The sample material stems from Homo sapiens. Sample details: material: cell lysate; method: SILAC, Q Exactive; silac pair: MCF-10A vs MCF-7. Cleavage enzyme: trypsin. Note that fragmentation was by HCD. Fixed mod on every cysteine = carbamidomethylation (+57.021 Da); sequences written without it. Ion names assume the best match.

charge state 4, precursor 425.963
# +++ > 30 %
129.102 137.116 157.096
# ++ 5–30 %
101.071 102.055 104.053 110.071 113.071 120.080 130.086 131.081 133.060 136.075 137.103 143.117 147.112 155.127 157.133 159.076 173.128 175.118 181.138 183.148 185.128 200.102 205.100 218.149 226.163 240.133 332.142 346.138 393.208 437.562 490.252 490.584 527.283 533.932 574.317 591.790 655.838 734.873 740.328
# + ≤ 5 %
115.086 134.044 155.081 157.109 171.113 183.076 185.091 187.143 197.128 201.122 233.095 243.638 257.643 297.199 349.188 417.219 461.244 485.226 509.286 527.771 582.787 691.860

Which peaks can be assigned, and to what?
y1 +K = 147.11, y2 +A = 218.15, y3 +M = 349.19, y6 +FED = 740.33, y10^2 = 591.79, y11^2 +K = 655.84, y11^3 = 437.56, y12^3 +A = 461.24, y13^2 +S = 734.87, y13^3 = 490.25, y14^3 +M = 533.93, b2 +TM = 233.10, y1-18 = 129.10, y1-17 = 130.09, y2-17 = 201.12, y10-18^2 = 582.79, a2 = 205.10, imm E = 102.06, imm M = 104.05, imm F = 120.08, y13^3 isotope = 490.58

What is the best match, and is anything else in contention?
TMSAKEKGKFEDMAK
Probability correct: 99%
Other contenders: none close

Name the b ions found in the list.
b2.